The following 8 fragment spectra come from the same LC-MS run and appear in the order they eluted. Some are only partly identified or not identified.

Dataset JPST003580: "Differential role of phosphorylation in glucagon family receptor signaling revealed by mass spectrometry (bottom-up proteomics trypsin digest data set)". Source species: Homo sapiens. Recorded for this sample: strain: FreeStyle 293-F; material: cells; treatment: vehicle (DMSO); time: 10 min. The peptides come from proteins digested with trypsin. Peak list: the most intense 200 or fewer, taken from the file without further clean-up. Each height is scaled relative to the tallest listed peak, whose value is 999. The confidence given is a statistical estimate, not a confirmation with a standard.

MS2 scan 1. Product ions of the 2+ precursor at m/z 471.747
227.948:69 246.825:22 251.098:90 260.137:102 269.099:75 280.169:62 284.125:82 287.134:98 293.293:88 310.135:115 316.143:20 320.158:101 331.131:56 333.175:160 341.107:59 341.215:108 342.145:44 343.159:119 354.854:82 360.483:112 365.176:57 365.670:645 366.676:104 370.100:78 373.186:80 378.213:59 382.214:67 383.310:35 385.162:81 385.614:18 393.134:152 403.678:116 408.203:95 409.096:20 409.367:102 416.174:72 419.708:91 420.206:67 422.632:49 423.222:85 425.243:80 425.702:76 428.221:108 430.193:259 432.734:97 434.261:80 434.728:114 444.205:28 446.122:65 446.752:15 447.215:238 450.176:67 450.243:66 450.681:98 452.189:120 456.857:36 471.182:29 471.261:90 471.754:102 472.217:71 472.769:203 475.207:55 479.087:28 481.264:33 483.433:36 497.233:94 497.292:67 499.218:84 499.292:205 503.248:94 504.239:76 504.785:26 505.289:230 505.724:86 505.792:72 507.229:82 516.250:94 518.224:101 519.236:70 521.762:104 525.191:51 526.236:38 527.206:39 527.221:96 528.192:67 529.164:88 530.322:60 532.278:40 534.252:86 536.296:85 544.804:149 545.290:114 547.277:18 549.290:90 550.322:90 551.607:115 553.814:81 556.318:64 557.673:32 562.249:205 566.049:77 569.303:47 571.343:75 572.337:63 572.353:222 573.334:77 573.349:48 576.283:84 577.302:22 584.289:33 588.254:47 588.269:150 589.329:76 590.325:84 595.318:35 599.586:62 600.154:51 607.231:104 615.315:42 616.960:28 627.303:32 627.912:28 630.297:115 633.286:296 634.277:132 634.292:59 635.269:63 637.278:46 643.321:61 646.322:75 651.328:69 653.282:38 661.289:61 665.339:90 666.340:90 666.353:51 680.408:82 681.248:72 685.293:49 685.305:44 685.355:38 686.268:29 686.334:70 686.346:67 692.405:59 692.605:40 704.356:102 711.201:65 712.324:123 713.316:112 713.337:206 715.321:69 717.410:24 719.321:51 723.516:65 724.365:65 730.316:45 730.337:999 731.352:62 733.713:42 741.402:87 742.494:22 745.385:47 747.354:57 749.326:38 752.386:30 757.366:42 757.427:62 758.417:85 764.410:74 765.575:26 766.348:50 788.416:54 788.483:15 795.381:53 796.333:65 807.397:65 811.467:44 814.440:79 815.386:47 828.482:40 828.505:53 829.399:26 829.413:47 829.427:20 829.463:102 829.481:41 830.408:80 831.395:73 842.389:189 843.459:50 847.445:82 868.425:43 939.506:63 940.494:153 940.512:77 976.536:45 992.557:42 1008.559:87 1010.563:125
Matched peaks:
y2 +E(+57.02)K: 333.18
y3 +N: 447.22
y4 +D: 562.25
y5 +A: 633.29
y6 +P: 730.34
y6²⁺: 365.67
y7 +V: 829.40
y3-NH3: 430.19
y6-H2O: 712.32
y6-NH3: 713.32
int. PAD: 284.13
y5 M+1: 634.29
Best match: LVPADNE(+57.02)K
How sure: 70%

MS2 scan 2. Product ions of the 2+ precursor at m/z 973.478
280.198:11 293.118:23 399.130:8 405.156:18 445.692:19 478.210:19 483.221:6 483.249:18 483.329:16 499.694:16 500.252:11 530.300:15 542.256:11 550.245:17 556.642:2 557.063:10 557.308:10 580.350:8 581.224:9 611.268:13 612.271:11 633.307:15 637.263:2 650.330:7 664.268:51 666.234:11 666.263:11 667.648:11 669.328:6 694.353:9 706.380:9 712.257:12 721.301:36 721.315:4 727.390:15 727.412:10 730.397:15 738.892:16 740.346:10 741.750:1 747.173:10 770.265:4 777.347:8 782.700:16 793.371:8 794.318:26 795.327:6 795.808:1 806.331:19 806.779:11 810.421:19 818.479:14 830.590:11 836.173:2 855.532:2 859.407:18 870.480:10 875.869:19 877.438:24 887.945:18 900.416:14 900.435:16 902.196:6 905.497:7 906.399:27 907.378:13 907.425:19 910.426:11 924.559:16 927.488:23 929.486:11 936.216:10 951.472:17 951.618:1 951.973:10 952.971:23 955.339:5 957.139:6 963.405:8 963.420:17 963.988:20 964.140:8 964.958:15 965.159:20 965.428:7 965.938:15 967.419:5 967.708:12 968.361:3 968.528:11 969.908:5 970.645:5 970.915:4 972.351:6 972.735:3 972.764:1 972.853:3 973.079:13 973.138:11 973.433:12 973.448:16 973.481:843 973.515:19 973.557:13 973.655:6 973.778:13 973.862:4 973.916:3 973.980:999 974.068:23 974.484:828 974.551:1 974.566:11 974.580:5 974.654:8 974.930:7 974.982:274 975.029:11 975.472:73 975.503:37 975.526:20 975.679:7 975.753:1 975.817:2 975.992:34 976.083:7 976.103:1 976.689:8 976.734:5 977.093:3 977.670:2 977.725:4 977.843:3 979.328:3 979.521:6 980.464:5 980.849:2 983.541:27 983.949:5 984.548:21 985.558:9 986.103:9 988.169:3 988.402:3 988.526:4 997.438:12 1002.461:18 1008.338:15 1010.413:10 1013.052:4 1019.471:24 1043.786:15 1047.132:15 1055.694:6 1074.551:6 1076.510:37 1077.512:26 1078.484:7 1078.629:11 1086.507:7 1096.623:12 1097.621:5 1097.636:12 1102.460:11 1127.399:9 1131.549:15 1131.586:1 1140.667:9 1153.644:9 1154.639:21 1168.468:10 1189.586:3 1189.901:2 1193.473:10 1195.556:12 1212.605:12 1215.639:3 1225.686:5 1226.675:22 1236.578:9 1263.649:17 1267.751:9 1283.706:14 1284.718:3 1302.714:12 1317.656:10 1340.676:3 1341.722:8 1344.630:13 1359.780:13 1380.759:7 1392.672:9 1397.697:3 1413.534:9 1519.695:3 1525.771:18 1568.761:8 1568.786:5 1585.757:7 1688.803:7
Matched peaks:
y5: 664.27
y7 +LE(+57.02): 963.42
y8 +I: 1076.51
y9 +I: 1189.59
y10 +Q: 1317.66
b8: 983.54
b9 +L: 1096.62
b11 +E(+57.02)D: 1397.70
b12 +Q: 1525.77
b14²⁺ +NC(+57.02): 900.44
y10-H2O²⁺: 650.33
b4-NH3: 483.25
b6-NH3: 740.35
b9-H2O: 1078.63
precursor-NH3²⁺: 964.96
precursor²⁺: 973.48
b8 M+1: 984.55
b8 M+2: 985.56
y8 M+1: 1077.51
b9 M+1: 1097.62
Best match: KLEEEQIILE(+57.02)DQNC(+57.02)K
How sure: 20%
Also possible: KLEEEQIILED(+57.02)QNC(+57.02)K (15%)
The fragments leave the site open.

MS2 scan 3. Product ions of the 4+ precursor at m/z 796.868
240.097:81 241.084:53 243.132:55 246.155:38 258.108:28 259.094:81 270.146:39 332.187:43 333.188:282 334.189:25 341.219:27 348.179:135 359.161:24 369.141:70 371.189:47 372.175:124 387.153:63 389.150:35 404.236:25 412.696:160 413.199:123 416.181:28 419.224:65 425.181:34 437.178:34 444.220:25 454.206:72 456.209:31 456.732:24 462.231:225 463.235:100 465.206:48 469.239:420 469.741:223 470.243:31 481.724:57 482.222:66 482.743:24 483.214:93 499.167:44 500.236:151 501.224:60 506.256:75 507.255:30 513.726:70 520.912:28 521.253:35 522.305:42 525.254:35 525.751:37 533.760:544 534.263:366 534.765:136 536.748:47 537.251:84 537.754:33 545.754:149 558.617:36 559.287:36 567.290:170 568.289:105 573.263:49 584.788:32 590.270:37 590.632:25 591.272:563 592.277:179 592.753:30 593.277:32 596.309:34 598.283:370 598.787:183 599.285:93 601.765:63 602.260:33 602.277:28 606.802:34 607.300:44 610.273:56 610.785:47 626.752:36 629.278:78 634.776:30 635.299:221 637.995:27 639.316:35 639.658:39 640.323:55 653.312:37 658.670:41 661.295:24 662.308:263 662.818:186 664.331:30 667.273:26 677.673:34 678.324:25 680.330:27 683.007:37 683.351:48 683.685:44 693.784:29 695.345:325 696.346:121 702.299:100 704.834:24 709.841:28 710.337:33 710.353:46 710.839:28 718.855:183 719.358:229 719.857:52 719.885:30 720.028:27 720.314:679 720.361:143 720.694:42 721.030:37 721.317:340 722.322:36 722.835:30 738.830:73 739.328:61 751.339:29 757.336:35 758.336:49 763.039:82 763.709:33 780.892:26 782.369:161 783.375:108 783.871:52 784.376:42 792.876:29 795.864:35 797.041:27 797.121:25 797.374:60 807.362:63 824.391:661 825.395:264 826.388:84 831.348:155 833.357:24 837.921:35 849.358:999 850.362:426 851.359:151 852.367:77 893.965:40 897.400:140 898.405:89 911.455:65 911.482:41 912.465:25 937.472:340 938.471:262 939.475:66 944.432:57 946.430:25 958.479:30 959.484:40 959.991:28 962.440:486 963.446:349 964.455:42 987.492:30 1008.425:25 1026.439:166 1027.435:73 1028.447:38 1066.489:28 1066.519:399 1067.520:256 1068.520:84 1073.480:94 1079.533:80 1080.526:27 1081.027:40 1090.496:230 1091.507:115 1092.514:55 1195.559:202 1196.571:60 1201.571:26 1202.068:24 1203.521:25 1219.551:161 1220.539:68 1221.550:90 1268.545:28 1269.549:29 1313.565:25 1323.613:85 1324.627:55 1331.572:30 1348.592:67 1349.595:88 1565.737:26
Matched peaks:
y4: 332.19
y5 +S: 419.22
y6 +S: 506.26
y7 +E: 635.30
y8 +F: 782.37
y9 +D: 897.40
y10 +E: 1026.44
y10²⁺: 513.73
y13 +GGQ: 1268.55
y13²⁺: 634.78
b13³⁺: 558.62
b14²⁺ +L: 893.97
b14³⁺: 596.31
b15²⁺ +E: 958.48
b15³⁺: 639.32
b18²⁺ +GGQ: 1079.53
b18³⁺: 720.03
b19³⁺ +E: 763.04
b20²⁺ +D: 1201.57
y10-H2O: 1008.43
y6 M+1: 507.26
b18³⁺ M+1: 720.36
b18³⁺ M+2: 720.69
b18³⁺ M+3: 721.03
y8 M+1: 783.38
y8 M+2: 784.38
y9 M+1: 898.41
y10 M+1: 1027.44
y10 M+2: 1028.45
b20²⁺ M+1: 1202.07
y13 M+1: 1269.55
Best match: M(+15.99)RLEKEIETYHNLLEGGQEDFESSGAGK with an M+1 precursor
How sure: 55%
Also possible: M(+15.99)RLEKEIETYHN(+0.98)LLEGGQEDFESSGAGK (10%); M(+15.99)RLEKEIETYHNLLEGGQ(+0.98)EDFESSGAGK (10%)

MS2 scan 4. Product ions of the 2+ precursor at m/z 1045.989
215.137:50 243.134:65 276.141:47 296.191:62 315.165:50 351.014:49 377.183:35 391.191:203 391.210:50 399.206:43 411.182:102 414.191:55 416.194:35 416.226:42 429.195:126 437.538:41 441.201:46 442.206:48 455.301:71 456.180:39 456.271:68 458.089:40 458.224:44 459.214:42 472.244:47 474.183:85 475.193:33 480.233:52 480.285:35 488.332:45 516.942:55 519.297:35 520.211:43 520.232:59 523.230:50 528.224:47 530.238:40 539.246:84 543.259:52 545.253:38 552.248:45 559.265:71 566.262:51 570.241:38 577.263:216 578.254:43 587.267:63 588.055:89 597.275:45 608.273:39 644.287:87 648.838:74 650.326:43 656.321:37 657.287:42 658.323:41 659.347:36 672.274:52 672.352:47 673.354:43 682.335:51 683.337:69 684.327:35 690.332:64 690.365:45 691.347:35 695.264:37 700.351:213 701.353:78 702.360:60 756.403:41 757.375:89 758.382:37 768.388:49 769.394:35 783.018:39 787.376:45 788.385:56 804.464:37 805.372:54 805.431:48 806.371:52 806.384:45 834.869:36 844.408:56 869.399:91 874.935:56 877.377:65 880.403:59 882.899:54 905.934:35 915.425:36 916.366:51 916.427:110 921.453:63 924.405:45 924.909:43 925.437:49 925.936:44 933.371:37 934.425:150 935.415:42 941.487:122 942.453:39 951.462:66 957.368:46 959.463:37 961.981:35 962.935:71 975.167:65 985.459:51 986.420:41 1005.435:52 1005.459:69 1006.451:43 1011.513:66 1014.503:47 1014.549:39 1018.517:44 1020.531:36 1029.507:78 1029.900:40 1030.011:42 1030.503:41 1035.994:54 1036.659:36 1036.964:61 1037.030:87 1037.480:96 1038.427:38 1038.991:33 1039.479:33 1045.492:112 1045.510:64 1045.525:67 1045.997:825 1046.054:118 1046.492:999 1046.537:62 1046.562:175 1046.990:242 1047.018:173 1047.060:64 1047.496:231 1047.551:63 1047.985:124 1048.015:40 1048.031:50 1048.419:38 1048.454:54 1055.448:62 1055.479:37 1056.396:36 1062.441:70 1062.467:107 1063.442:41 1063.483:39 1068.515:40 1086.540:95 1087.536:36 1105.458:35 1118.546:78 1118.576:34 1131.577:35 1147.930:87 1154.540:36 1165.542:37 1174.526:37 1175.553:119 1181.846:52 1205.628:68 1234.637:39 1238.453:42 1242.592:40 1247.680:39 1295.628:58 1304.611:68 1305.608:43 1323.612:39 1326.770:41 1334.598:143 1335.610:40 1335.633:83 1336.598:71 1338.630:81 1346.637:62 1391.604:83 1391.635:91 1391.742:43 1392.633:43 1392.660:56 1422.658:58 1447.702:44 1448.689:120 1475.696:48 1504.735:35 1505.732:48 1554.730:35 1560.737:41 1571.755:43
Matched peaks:
y3 +SER: 391.19
y4 +E(+57.02): 577.26
y5 +L: 690.33
y6 +D: 805.37
y7 +E: 934.43
y8 +Q: 1062.47
y9 +L: 1175.55
y10 +E: 1304.61
y11 +S: 1391.64
y12 +I: 1504.74
b2 +EL: 243.13
b4 +ES: 459.21
b5 +Q: 587.27
b6 +I: 700.35
b7 +S: 787.38
b8 +E: 916.43
b9 +L: 1029.51
y8-NH3²⁺: 523.23
y10-NH3²⁺: 644.29
b4-H2O: 441.20
b5-NH3: 570.24
b6-H2O: 682.34
b6-NH3: 683.34
b9-H2O: 1011.51
a2: 215.14
a6: 672.35
precursor-NH3²⁺: 1037.48
precursor²⁺: 1046.00
int. LESQ: 458.22
b6 M+1: 701.35
b6 M+2: 702.36
y6 M+1: 806.37
b9 M+1: 1030.50
precursor²⁺ M+1: 1046.49
precursor²⁺ M+2: 1046.99
precursor²⁺ M+3: 1047.50
y10 M+1: 1305.61
y11 M+1: 1392.63
y12 M+1: 1505.73
Best match: ELESQISELQEDLE(+57.02)SER
How sure: 65%
Also possible: ELESQISELQED(+57.02)LESER (5%)
The fragments leave the site open.

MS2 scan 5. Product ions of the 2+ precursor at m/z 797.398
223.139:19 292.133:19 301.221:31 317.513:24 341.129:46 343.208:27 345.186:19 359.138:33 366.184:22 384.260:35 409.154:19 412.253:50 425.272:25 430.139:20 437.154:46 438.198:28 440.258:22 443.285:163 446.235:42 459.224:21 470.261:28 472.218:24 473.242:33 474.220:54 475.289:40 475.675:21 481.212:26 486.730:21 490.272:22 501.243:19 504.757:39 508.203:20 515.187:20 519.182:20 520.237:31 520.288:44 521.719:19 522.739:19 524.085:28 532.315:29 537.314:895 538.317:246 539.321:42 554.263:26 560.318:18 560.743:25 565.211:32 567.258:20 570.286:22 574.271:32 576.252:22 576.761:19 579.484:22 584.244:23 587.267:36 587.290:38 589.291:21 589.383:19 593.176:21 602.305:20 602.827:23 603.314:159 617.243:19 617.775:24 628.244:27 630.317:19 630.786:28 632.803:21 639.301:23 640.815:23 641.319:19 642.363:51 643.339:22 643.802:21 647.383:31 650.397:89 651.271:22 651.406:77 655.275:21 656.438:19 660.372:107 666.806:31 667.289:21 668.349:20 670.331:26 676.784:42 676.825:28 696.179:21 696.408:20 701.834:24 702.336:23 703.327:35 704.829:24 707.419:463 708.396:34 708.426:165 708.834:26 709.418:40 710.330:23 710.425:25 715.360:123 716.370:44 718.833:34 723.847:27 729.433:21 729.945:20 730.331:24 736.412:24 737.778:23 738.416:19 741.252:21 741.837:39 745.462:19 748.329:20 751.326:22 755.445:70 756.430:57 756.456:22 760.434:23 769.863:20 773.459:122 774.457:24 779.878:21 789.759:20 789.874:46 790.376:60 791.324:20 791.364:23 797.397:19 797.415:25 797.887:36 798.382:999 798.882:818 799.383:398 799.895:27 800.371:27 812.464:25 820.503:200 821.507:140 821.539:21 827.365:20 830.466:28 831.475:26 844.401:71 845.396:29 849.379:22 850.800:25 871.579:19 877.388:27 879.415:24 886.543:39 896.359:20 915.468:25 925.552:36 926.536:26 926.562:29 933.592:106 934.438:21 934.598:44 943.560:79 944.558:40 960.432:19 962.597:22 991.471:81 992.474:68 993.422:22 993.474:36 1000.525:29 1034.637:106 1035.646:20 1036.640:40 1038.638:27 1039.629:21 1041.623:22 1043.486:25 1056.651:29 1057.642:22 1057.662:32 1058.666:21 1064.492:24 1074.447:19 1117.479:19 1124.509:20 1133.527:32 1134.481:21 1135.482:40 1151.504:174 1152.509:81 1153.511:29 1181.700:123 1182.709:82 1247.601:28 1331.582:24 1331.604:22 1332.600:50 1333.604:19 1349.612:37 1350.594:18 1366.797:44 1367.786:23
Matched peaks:
y4: 443.29
y5 +C(+57.02): 603.31
b5: 474.22
b7 +LQ: 715.36
b8 +E: 844.40
b9 +F: 991.47
b10 +C(+57.02): 1151.50
b12 +PT: 1349.61
y4-H2O: 425.27
b10-NH3: 1134.48
b12-H2O: 1331.58
precursor²⁺: 797.40
b9 M+1: 992.47
b9 M+2: 993.47
b10 M+1: 1152.51
b10 M+2: 1153.51
Best match: IGSSELQEFC(+57.02)PTIL
How sure: 90%
Explained intensity: 11%
Species: Homo sapiens

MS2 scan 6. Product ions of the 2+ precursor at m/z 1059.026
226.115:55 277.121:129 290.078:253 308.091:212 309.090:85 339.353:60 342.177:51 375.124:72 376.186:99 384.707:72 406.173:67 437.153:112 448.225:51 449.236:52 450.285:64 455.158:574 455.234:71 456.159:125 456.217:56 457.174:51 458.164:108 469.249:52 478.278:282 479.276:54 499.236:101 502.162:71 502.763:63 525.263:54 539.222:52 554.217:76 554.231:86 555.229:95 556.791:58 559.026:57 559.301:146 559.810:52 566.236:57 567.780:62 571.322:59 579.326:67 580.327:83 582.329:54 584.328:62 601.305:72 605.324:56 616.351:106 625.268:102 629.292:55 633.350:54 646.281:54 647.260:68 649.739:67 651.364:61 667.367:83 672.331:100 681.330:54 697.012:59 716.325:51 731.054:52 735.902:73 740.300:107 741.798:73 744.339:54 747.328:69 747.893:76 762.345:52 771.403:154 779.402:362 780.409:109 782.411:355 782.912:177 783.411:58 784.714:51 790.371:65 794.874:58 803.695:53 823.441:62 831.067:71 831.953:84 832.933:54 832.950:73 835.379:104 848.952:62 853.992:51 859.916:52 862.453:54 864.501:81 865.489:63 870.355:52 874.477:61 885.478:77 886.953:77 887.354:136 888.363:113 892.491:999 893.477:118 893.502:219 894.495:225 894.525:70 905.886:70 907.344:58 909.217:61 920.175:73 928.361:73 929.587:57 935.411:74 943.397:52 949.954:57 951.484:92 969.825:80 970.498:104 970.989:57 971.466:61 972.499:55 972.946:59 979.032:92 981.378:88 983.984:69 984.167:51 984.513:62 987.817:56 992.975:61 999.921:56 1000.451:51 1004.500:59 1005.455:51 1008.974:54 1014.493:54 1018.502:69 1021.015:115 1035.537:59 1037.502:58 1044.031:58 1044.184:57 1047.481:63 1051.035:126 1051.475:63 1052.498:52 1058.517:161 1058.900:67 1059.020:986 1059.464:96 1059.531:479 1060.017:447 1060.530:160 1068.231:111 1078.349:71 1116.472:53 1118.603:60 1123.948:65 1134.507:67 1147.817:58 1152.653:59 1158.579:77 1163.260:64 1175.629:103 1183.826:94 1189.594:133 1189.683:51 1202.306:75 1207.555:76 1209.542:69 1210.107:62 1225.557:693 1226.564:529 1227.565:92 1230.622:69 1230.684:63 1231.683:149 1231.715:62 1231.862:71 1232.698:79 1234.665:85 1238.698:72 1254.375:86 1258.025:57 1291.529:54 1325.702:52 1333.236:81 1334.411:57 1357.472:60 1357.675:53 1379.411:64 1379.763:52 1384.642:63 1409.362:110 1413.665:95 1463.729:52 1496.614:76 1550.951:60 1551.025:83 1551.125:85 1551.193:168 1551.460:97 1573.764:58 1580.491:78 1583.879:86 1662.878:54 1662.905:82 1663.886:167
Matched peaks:
y2 +EC(+57.02): 308.09
y3 +F: 455.16
y4 +V: 554.23
y5 +A: 625.27
y6 +D: 740.30
y7 +F: 887.35
y8 +I: 1000.45
y10 +PQ: 1225.56
b5: 478.28
b6 +T: 579.33
b8 +AE: 779.40
b9 +I: 892.49
b11²⁺ +PQ: 559.30
b12 +I: 1230.68
b15²⁺ +FDA: 782.41
b16 +V: 1662.91
b16²⁺: 831.95
y2-H2O: 290.08
y3-H2O: 437.15
y10-H2O: 1207.56
b9-H2O: 874.48
b16-NH3²⁺: 823.44
a5: 450.29
precursor²⁺: 1059.02
int. IFD: 376.19
int. PQIFDA: 672.33
y3 M+1: 456.16
b8 M+1: 780.41
b15²⁺ M+1: 782.91
b15²⁺ M+2: 783.41
y7 M+1: 888.36
b9 M+1: 893.50
y10 M+1: 1226.56
y10 M+2: 1227.57
Best match: LGGHITAEIPQIFDAVFEC(+57.02)
How sure: 99%
Explained intensity: 37%
Species: Homo sapiens

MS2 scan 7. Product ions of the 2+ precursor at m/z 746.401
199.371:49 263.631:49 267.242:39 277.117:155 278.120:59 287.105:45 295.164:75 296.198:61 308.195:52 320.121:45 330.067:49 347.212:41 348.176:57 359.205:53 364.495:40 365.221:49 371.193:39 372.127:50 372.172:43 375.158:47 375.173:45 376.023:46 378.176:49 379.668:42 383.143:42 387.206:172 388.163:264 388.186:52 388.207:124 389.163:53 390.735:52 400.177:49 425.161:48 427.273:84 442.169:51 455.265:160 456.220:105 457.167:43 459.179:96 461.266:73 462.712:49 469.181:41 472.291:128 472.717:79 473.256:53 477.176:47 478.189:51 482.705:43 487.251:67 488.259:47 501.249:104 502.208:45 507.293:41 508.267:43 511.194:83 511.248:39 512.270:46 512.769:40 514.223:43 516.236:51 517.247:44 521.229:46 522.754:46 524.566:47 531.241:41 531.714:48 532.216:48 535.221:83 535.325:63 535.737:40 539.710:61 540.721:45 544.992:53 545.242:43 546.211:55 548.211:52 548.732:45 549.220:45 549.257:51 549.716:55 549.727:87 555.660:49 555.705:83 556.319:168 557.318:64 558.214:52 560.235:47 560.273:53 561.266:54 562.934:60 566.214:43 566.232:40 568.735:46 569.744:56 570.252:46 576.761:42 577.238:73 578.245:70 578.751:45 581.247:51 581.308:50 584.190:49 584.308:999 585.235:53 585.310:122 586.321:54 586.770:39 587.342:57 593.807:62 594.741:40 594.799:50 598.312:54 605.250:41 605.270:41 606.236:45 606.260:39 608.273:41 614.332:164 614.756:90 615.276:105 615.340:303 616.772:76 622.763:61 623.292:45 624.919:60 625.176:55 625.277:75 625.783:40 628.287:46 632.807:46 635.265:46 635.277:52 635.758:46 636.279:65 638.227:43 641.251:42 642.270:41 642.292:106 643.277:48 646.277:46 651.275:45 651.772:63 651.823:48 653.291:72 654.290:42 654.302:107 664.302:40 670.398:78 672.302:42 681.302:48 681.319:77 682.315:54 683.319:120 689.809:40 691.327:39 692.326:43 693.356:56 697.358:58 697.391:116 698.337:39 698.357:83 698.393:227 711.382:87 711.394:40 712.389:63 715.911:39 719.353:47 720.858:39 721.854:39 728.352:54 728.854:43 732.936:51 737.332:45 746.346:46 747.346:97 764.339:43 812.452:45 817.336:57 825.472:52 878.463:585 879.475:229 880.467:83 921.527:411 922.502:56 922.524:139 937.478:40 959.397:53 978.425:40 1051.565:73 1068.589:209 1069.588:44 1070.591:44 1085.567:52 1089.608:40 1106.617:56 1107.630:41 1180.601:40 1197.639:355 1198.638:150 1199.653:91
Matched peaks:
y2 +IY: 295.16
y7: 878.46
b3 +LLC(+57.02): 387.21
b5 +IN: 614.33
b6 +P: 711.38
b8 +PL: 921.53
b9 +F: 1068.59
b10 +E: 1197.64
b9-NH3: 1051.57
b10-NH3: 1180.60
int. PPL: 308.20
int. C(+57.02)IN: 388.16
int. PPLF: 455.27
int. PLFE: 487.25
int. LC(+57.02)IN: 501.25
int. PPLFE: 584.31
int. PPLFEI: 697.39
int. C(+57.02)IN M+1: 389.16
int. PPLFE M+1: 585.31
b6 M+1: 712.39
b8 M+1: 922.52
b9 M+1: 1069.59
b9 M+2: 1070.59
b10 M+1: 1198.64
Best match: LLC(+57.02)INPPLFEIY
How sure: 98%
Explained intensity: 30%
Species: Homo sapiens

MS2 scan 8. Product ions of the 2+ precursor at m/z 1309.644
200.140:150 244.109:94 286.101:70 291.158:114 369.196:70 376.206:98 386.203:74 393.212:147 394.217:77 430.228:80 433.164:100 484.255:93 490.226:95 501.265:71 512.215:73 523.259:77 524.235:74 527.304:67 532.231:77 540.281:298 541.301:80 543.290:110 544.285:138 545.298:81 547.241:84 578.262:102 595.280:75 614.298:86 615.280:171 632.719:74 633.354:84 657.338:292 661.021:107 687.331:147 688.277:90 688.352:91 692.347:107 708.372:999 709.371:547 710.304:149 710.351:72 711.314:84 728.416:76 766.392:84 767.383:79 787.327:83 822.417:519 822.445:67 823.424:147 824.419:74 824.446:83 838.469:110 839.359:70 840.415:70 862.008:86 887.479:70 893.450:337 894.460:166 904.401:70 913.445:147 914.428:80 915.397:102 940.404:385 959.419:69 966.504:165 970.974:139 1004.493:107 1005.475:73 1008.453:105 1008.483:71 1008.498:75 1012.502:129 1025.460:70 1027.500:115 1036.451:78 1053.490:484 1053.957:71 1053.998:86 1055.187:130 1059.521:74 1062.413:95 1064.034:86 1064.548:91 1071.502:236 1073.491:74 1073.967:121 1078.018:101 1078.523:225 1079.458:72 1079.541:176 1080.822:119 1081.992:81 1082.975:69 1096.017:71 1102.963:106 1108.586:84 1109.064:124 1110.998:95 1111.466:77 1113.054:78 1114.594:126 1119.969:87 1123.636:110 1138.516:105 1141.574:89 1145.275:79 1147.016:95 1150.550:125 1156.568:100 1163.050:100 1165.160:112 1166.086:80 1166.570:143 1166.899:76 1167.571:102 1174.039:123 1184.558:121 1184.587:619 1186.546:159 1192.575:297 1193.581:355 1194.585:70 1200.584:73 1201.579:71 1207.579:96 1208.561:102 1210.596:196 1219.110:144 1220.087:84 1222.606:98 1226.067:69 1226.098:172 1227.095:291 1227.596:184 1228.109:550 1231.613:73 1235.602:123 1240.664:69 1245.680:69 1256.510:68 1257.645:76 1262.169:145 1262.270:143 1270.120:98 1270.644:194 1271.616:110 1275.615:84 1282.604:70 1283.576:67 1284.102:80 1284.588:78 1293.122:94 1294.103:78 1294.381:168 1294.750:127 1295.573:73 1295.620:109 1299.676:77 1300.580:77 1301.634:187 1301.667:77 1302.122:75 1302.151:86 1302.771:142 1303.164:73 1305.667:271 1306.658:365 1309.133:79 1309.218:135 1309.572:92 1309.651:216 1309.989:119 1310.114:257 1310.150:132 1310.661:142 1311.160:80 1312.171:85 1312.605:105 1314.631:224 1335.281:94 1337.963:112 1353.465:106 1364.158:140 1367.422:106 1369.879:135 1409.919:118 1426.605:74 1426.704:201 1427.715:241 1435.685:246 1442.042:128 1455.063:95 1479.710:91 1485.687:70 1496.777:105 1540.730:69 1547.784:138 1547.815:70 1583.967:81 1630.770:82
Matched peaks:
y3 +NLF: 393.21
y4 +F: 540.28
y6 +PA: 708.37
y7 +N: 822.42
y8 +A: 893.45
y10 +NA: 1078.52
y11 +N: 1192.58
y12 +L: 1305.67
y14 +LE: 1547.78
b6: 595.28
b7 +D: 710.30
b10 +FTL: 1071.50
b11 +L: 1184.59
b13 +EL: 1426.70
y4-NH3: 523.26
b5-H2O: 490.23
b8-H2O: 839.36
b9-H2O: 940.40
b10-H2O: 1053.49
b11-H2O: 1166.57
b12-H2O: 1295.62
precursor²⁺: 1309.65
int. PAFNL: 543.29
y3 M+1: 394.22
y6 M+1: 709.37
y7 M+1: 823.42
y8 M+1: 894.46
b11-H2O M+1: 1167.57
y11 M+1: 1193.58
y11 M+2: 1194.59
precursor²⁺ M+1: 1310.15
precursor²⁺ M+2: 1310.66
precursor²⁺ M+3: 1311.16
b13 M+1: 1427.72
Best match: ATYATSDFTLLELNNAANPAFNLF
How sure: 90%
Explained intensity: 32%
Species: Achromobacter lyticus